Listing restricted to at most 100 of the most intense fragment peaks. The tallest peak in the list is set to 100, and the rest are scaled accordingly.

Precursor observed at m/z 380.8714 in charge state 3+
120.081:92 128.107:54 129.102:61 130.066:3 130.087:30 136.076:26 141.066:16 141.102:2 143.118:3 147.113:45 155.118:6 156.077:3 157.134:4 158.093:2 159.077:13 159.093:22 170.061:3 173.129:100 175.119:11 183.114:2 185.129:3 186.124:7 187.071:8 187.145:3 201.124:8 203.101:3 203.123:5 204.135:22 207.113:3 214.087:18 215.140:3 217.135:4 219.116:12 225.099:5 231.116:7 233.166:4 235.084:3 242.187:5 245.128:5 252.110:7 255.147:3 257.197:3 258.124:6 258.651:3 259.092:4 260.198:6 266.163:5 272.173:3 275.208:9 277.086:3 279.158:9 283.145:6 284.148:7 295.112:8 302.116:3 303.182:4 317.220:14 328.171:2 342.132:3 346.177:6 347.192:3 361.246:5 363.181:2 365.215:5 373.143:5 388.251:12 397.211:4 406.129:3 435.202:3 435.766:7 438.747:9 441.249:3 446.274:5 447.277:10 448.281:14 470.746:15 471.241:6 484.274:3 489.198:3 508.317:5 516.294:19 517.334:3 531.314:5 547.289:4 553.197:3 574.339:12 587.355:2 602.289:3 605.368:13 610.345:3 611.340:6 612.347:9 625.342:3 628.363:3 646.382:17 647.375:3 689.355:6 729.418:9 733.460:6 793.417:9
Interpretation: SLFM(ox)EEIKK, probability 0.99
Mass error: +2.4 ppm; Matched intensity: 43%; Bonds covered: 6 of 8; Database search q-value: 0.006; Source protein: CHK kinase-like domain-containing protein (101744771, A0A8R2DNN7); Species: Bombyx mori; Measured neutral mass: 1139.592 Da; Order not fixed by the main ion series: S1-L2, E6-I7
Peak labels:
120.08  imm. F
129.10  y1-18
130.09  y1-17
147.11  y1
173.13  a2
183.11  b2-18
201.12  b2
257.20  y2-18
275.21  y2
365.22  y6-64^2
397.21  y6^2
406.13  M(ox)EE internal
438.75  y7-64^2
470.75  y7^2
517.33  y4
553.20  FM(ox)EE internal
628.36  y5-18
646.38  y5
729.42  y6-64
793.42  y6

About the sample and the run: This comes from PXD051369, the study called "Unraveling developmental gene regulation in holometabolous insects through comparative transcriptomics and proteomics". Species of origin: Bombyx mori. Experimental condition: material: whole animal; time: pupa, day 3 post-pupation; stage: pupa. The protease used was trypsin. Spectra were acquired by HCD fragmentation; the instrument was Orbitrap Exploris 480.